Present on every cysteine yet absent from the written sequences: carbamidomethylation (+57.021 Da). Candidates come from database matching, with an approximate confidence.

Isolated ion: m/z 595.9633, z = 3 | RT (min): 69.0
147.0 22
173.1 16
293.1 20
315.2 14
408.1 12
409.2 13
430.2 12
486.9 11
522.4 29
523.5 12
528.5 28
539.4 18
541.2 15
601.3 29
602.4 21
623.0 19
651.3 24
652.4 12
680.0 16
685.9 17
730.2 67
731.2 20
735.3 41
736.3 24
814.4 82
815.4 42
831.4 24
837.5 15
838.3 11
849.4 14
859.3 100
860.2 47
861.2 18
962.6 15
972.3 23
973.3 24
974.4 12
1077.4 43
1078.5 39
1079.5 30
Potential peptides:
1) RPMTDEEIYELYVK (very strong)
Formula: C80H124N18O26S | Mass error: +1.4 ppm | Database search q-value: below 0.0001 | Source protein: N-acetyl-gamma-glutamyl-phosphate reductase (argC, D6GTX7) | Taxon: Filifactor alocis | Order taken from the database: R1-D5, Y12-V13
Fragment assignments: b7 at 859.3; y6 at 814.4; b6 at 730.2; b7 iso1 at 860.2; b5 at 601.3; y4 at 522.4; y5 at 651.3; b8 at 972.3; y1 at 147.0; b6 iso1 at 731.2; y3 at 409.2; y4 iso1 at 523.5; y5 iso1 at 652.4; b7++ at 430.2; b8++ at 486.9

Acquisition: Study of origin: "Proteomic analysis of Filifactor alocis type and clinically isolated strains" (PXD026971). The sample was obtained from Filifactor alocis. Sample conditions: material: cells; medium: fastidious anaerobe agar; time: 3 days; extract: tryptic digest (PreOmics iST). The digestion used trypsin. Recorded with HCD fragmentation (instrument: Orbitrap Fusion). Fragment m/z values are accurate only to about 0.5.